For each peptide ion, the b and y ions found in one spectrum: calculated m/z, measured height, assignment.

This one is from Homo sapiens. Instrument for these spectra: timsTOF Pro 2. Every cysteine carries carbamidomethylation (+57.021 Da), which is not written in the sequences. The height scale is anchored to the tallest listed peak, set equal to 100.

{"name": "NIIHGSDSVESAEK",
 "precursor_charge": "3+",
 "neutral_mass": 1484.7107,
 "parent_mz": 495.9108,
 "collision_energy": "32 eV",
 "productMz": [228.134,276.155,282.137,341.218,347.193,369.182,434.225,478.277,535.299,563.267,570.270,573.257,622.331,629.799,662.336,670.310,686.341,737.358,749.368,824.390,864.395,923.458,951.427,1008.448,1052.501,1145.507],
 "int": [8,22,9,5,33,9,89,10,12,100,7,42,3,14,22,3,11,39,14,29,16,7,9,16,5,7],
 "ion": ["b2","y2","y5 2+","b3","y3","b7 2+","y4","b4","b5","y5","b11 2+","y11 2+","b6","y12 2+","y6","b13 2+","y13 2+","b7","y7","b8","y8","b9","y9","y10","b10","y11"]}

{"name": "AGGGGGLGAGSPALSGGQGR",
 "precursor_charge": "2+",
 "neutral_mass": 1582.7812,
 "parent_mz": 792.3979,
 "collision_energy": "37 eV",
 "productMz": [300.130,417.220,470.236,474.242,527.257,561.274,598.294,674.358,742.348,745.395,842.448,910.438,929.480,986.501,1057.538,1114.560],
 "int": [55,51,55,31,39,100,53,58,40,55,79,26,36,46,8,49],
 "ion": ["b5","y4","b7","y5","b8","y6","b9","y7","b11","y8","y9","b13","y10","y11","y12","y13"]}

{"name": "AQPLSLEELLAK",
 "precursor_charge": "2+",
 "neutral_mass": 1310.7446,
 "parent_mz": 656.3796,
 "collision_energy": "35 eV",
 "productMz": [200.103,331.234,444.318,497.272,573.361,610.356,702.403,739.398,815.487,902.519,1015.603,1112.656],
 "int": [37,28,21,41,65,35,39,23,19,100,24,30],
 "ion": ["b2","y3","y4","b5","y5","b6","y6","b7","y7","y8","y9","y10"]}